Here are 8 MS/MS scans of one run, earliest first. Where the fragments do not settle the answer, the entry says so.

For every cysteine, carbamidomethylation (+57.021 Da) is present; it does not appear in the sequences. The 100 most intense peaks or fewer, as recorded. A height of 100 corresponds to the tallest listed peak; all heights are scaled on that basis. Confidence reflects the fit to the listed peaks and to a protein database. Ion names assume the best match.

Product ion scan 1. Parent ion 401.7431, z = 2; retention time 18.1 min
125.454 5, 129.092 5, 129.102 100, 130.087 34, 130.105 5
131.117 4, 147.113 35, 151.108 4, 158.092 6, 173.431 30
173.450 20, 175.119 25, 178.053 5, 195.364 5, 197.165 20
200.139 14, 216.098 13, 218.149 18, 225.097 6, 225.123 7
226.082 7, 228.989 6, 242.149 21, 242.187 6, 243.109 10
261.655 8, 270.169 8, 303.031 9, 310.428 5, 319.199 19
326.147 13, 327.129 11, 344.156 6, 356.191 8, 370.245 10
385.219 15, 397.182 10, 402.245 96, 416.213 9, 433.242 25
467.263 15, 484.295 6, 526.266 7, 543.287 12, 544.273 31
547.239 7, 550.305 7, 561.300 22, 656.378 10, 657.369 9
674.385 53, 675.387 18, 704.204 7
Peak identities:
* 129.102 = y1-18
* 130.087 = y1-17
* 130.105 = y1-18 M+1
* 147.113 = y1
* 200.139 = y2-18
* 216.098 = internal NT
* 218.149 = y2
* 242.149 = internal LQ
* 242.187 = b2
* 243.109 = internal QN
* 319.199 = y3
* 326.147 = internal QNT-18
* 344.156 = internal QNT
* 370.245 = b3
* 416.213 = y4-17
* 433.242 = y4
* 467.263 = b4-17
* 484.295 = b4
* 543.287 = y5-18
* 544.273 = y5-17
* 561.300 = y5
* 656.378 = b6
* 674.385 = y6
* 675.387 = y6 M+1
Sequences that fit:
* KLQNTAK 99%
Intensity explained: 58%
Backbone bonds with an ion: 6 of 6

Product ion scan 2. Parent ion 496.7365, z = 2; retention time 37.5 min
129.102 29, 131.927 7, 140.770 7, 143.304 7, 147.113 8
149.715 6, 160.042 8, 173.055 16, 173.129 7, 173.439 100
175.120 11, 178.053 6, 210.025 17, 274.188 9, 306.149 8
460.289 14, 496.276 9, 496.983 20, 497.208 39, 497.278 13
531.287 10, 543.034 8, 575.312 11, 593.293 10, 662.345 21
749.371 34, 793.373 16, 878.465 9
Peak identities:
* 173.055 = b2
* 175.120 = y1
* 274.188 = y2
* 460.289 = y4
* 575.312 = y5
* 662.345 = y6
* 749.371 = y7
Sequences that fit:
* DGASSDSVVR 99%
Intensity explained: 25%
Backbone bonds with an ion: 7 of 9

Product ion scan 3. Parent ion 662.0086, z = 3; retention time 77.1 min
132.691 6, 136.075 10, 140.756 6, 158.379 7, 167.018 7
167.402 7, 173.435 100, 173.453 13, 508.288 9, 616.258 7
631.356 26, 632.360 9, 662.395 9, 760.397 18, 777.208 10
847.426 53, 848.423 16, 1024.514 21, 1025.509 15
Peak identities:
* 508.288 = b5
* 631.356 = y6
* 632.360 = y6 M+1
* 760.397 = y7
* 847.426 = y8
* 848.423 = y8 M+1
* 1024.514 = b10
* 1025.509 = b10 M+1
Sequences that fit:
* ALHSVINSSDISEGNATLR 90%
Intensity explained: 48%
Backbone bonds with an ion: 5 of 18

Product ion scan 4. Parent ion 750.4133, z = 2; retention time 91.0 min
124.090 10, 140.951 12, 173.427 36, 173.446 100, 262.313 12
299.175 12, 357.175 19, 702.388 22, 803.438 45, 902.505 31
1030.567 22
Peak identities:
* 357.175 = internal GLDA
* 702.388 = y6
* 803.438 = y7
* 902.505 = y8
* 1030.567 = y9
Sequences that fit:
* LGLDAQVTSIQAQR 90%
Intensity explained: 43%
Backbone bonds with an ion: 4 of 13

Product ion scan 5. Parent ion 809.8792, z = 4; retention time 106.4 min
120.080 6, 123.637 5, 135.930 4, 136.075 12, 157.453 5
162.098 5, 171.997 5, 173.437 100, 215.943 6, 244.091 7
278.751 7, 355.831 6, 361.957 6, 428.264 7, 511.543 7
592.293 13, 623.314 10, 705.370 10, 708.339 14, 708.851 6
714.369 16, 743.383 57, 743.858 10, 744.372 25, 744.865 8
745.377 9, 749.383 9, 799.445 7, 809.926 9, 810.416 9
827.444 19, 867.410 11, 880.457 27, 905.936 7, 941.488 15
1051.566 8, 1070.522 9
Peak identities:
* 136.075 = Imm-Y
* 244.091 = internal NE
* 428.264 = y4
* 708.339 = y13^2+
* 714.369 = b6
* 743.383 = y7
* 743.858 = y14^2+
* 799.445 = a7
* 827.444 = b7
* 880.457 = y8
* 941.488 = b8
* 1070.522 = b9
Sequences that fit:
* ERPISMINEASNYNMASDYAVHPMSPVGR 90%
Intensity explained: 40%
Backbone bonds with an ion: 9 of 28

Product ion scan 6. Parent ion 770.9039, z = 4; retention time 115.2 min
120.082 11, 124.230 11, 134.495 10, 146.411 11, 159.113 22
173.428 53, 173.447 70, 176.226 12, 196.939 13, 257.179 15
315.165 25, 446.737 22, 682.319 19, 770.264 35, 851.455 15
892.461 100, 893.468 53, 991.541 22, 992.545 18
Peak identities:
* 159.113 = a2
* 315.165 = b3
* 446.737 = y8^2+
* 682.319 = y6
* 892.461 = y8
* 893.468 = y8 M+1
* 991.541 = y9
* 992.545 = y9 M+1
Sequences that fit:
* SVQMAPLVHDIQSQQLGASVVPLSPDHAR 60%

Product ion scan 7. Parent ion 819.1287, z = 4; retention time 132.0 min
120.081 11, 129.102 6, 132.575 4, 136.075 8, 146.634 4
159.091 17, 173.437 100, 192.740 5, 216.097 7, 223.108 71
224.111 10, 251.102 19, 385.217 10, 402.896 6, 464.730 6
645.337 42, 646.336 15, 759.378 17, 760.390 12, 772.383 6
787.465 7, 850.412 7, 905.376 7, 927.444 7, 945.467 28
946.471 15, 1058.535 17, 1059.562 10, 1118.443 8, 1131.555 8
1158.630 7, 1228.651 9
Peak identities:
* 120.081 = Imm-F
* 129.102 = y1-18
* 136.075 = Imm-Y
* 159.091 = Imm-W
* 216.097 = internal SQ
* 223.108 = a2
* 224.111 = a2 M+1
* 251.102 = b2
* 385.217 = y3
* 645.337 = y5
* 646.336 = y5 M+1
* 759.378 = y6
* 927.444 = y7-18
* 945.467 = y7
* 946.471 = y7 M+1
* 1058.535 = y8
* 1228.651 = y10
Sequences that fit:
* SYSSQFLDTYDAHNMAVDAVLWNPYHTK 90%
Intensity explained: 61%
Backbone bonds with an ion: 7 of 27

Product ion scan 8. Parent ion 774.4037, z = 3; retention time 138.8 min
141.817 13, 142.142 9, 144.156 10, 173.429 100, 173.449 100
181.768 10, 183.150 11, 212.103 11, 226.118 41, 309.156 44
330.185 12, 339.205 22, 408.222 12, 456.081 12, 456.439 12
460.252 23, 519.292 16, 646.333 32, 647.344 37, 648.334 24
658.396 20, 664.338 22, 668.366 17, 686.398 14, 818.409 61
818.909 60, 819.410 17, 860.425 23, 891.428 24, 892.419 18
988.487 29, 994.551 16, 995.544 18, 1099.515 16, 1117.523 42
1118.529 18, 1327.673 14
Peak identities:
* 309.156 = internal PPN
* 330.185 = b3-18
* 339.205 = internal LPQ
* 460.252 = y4
* 519.292 = internal PPNPL
* 646.333 = y5
* 648.334 = internal PPNPLE
* 658.396 = a6
* 664.338 = y11^2+
* 668.366 = b6-18
* 686.398 = b6
* 818.409 = y14^2+
* 818.909 = y14^2+ M+1
* 819.410 = y14^2+ M+2
* 860.425 = y7
* 988.487 = y8
* 994.551 = b9
* 1099.515 = y9-18
* 1117.523 = y9
* 1118.529 = y9 M+1
* 1327.673 = y11
Sequences that fit:
* FSLPQLPPNPLEQDVWNQAK 90%
Intensity explained: 55%
Backbone bonds with an ion: 7 of 19

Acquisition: The sample was sourced from Mus musculus. Sample details: material: testis lysate; treatment: SLX/SLXL1 antibody immunoprecipitation. Digestion of the proteins employed trypsin. Precursors were fragmented using HCD.